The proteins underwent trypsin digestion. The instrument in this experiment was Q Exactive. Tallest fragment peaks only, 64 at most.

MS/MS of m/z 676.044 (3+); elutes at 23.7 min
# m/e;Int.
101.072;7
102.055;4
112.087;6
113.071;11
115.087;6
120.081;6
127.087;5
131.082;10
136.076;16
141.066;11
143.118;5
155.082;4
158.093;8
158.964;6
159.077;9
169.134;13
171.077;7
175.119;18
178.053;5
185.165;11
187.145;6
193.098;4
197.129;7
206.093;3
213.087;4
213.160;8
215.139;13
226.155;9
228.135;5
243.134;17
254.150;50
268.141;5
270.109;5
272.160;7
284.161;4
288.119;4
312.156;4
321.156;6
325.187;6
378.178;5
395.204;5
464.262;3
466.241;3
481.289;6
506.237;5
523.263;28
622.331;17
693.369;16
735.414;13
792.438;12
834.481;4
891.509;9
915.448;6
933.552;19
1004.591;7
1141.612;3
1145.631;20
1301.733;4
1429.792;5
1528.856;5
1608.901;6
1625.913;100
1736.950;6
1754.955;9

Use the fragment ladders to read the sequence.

A precursor at m/z 676.044 with charge 3+ means a neutral mass of 2025.110 Da.

We read the y series from the C-terminus, starting from water plus a proton (19.018):
y1 175.119: +156.101 = R
y3 395.204: +220.085 = a gap that fits G + Y (order open)
y4 466.241: +71.037 = A
y5 523.263: +57.022 = G
y6 622.331: +99.068 = V
y7 735.414: +113.083 = L/I
y8 834.481: +99.067 = V
y9 933.552: +99.071 = V
y11 1145.631: +212.079 = a gap that fits D + P (order open)
y12 1301.733: +156.102 = R
y13 1429.792: +128.059 = Q
y14 1528.856: +99.064 = V
y15 1625.913: +97.057 = P
y16 1754.955: +129.042 = E
Subtract the last y ion from the whole peptide (MH+): 271.16 = a stretch of undetermined residues

b ions read from the N-terminal end; the starting point is a proton (1.007):
b2 159.077: +158.070 = a gap that fits A + S, or G + T (order open)
b3 272.160: +113.083 = L/I

These steps get as far as [158.070]LEPVQR[212.079]VVLVGA[220.085]R, leaving the gaps open. I and L are not distinguished.

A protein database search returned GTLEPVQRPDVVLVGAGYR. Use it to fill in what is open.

Gap 158.070 -> GT (158.069)
Gap 212.079 -> PD (212.080)
Gap 220.085 -> GY (220.085)
Total: 2025.101 Da calculated, 2025.110 Da from the precursor.

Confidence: 0.99
Assigned peaks: 101.072 immonium Q, 102.055 immonium E, 112.087 immonium R-NH3, 131.082 a2, 136.076 immonium Y, 141.066 b2-H2O, 158.093 y1-NH3, 159.077 b2, 169.134 internal PV-CO, 175.119 y1, 185.165 internal VL-CO, 187.145 internal TL-CO, 197.129 internal PV, 213.087 internal PD, 213.160 internal VL, 215.139 internal TL, 228.135 internal VQ, 243.134 internal LE, 254.150 b3-H2O, 272.160 b3, 312.156 internal PDV, 321.156 y2-NH3, 325.187 internal PVQ, 378.178 y3-NH3, 395.204 y3, 466.241 y4, 481.289 internal PVQR, 506.237 y5-NH3, 523.263 y5, 622.331 y6, 693.369 internal PVQRPD, 735.414 y7, 834.481 y8, 933.552 y9, 1145.631 y11, 1301.733 y12, 1429.792 y13, 1528.856 y14, 1625.913 y15, 1736.950 y16-H2O, 1754.955 y16